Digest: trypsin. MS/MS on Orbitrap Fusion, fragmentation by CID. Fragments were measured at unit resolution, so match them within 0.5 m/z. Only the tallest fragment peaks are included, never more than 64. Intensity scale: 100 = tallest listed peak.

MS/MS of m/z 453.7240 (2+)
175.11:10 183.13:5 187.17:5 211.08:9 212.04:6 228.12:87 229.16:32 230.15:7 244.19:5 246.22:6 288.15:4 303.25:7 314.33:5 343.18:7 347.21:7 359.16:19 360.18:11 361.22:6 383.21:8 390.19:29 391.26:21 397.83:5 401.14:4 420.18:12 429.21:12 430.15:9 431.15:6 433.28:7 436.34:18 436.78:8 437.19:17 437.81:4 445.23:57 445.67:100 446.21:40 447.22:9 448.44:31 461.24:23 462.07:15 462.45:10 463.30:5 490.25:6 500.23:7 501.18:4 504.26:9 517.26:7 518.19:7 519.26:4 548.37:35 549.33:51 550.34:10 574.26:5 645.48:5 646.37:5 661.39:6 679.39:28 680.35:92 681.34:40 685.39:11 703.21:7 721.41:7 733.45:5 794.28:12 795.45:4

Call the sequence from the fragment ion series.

The precursor sits at m/z 453.7240 with charge 2+, so the neutral mass is 905.433 Da.

y series (read from the C-terminus; start 19.018, water plus a proton):
y1 175.11: +156.09 = R
y2 303.25: +128.14 = K/Q
y3 390.19: +86.94 = S
y4 461.24: +71.05 = A
y5 548.37: +87.13 = S
y6 679.39: +131.02 = M
Final y -> MH+: 227.05 = a gap (could be A + R, or K/Q + V, or L/I + N, in either order)

b series read N-terminus first; origin at a proton (1.007):
b2 228.12: +227.11 = a gap (could be A + R, or K/Q + V, or L/I + N, in either order)
b3 359.16: +131.04 = M
b5 517.26: +158.10 = a gap (could be A + S, or G + T, in either order)
Step from the final b ion to the whole peptide (MH+ - H2O): 371.17 = residues not identified by this step

Partial sequence: [227.11]MSAS(K/Q)R.

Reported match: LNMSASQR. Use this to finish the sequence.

227.11: LN, 227.127 by calculation
Its calculated mass is 905.439 Da, and the precursor gives 905.433.

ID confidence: 99%
Fragment matches: 175.11 [y1]; 303.25 [y2]; 390.19 [y3]; 461.24 [y4]; 548.37 [y5]; 679.39 [y6]; 228.12 [b2]; 359.16 [b3]; 517.26 [b5]; 661.39 [y6-H2O]; 211.08 [b2-NH3]; 429.21 [b4-NH3]; 500.23 [b5-NH3]; 445.67 [parent-NH3++]